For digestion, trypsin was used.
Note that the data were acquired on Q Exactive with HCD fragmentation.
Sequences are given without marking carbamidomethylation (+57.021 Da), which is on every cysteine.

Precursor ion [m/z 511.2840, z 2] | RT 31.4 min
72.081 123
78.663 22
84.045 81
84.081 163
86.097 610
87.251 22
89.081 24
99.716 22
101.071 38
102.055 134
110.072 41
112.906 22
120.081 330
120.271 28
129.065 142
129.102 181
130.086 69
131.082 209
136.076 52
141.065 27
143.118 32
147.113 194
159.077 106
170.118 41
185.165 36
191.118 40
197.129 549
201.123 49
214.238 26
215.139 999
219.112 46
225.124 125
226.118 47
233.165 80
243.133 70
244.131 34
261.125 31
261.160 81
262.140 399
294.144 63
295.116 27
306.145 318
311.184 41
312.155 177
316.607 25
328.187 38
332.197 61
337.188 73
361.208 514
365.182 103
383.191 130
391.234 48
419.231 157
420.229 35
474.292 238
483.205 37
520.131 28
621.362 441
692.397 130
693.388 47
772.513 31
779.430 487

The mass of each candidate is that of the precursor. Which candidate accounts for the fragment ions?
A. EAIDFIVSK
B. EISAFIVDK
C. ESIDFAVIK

Answer: B
Compare the matched b and y ions: 1 for A, 9 for B and 2 for C.

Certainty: very strong
Fragment assignments: 72.081 Imm-V, 84.045 Imm-E-H2O, 84.081 Imm-K-NH3, 86.097 Imm-L/I, 102.055 a1, 120.081 Imm-F, 129.102 y1-H2O, 130.086 y1-NH3, 131.082 internal SA-CO, 141.065 internal SA-H2O, 147.113 y1, 159.077 internal SA, 191.118 internal AF-CO, 201.123 internal IS, 215.139 a2, 219.112 internal AF, 225.124 b2-H2O, 233.165 internal FI-CO, 243.133 b2, 244.131 y2-H2O, 261.160 internal FI, 262.140 y2, 306.145 internal SAF, 311.184 y5(2+), 312.155 b3-H2O, 328.187 internal IVD, 332.197 internal AFI, 361.208 y3, 383.191 b4-H2O, 419.231 internal ISAF, 474.292 y4, 621.362 y5, 692.397 y6, 779.430 y7